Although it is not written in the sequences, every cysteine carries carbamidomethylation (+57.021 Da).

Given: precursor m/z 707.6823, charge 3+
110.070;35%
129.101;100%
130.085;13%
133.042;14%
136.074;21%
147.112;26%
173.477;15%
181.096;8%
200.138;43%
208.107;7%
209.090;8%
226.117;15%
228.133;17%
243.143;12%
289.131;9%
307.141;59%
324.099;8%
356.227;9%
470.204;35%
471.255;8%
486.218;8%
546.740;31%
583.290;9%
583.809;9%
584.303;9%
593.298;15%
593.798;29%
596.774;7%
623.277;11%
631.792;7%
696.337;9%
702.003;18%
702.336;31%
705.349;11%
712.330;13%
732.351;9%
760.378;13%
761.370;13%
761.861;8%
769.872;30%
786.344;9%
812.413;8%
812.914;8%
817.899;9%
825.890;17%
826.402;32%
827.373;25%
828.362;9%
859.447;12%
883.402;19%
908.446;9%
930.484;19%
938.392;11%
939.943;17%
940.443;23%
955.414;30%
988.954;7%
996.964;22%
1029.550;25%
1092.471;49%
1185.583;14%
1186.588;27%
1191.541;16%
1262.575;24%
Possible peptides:
1. KNLDSTTVAVHQDEIYCK (more likely than not)
2. KNLDSTTVAVHENEIYCK (less likely)
Neutral mass: 2120.025 Da
Peaks accounted for for the first candidate:
147.112,y1 +K
307.141,y2 +C
470.204,y3 +Y
583.290,y4 +I
712.330,y5 +E
955.414,y7 +QD
1092.471,y8 +H
546.740,y8^2
1191.541,y9 +V
1262.575,y10 +A
631.792,y10^2
825.890,y14^2
883.402,y15^2 +D
939.943,y16^2 +L
996.964,y17^2 +N
243.143,b2 +KN
356.227,b3 +L
471.255,b4 +D
760.378,b7 +STT
859.447,b8 +V
930.484,b9 +A
1029.550,b10 +V
583.809,b11^2 +H
705.349,b13^2 +QD
769.872,b14^2 +E
129.101,y1-H2O
130.085,y1-NH3
289.131,y2-H2O
938.392,y7-NH3
623.277,y10-NH3^2
226.117,b2-NH3
817.899,b15-NH3^2
702.003,precursor-NH3^3
200.138,NL-CO internal
228.133,NL internal
324.099,YC internal
486.218,QDEI internal
110.070,H immonium
133.042,C(cam) immonium
136.074,Y immonium
702.336,precursor-NH3^3 iso1
940.443,y16^2 iso1

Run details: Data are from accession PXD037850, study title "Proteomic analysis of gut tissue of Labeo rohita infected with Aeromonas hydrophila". The sample originates from Labeo rohita. SDS lysis, FASP trypsin digestion, C18 tip cleanup; 1 ug peptides on Easy-nLC 1200 with Orbitrap Fusion, 120 min gradient, DDA, label-free quantification. The sample: material: intestine tissue; treatment: vehicle (PBS injection); time: 48 hours post infection. Cleavage enzyme: trypsin. Data were collected with HCD fragmentation on Orbitrap Fusion.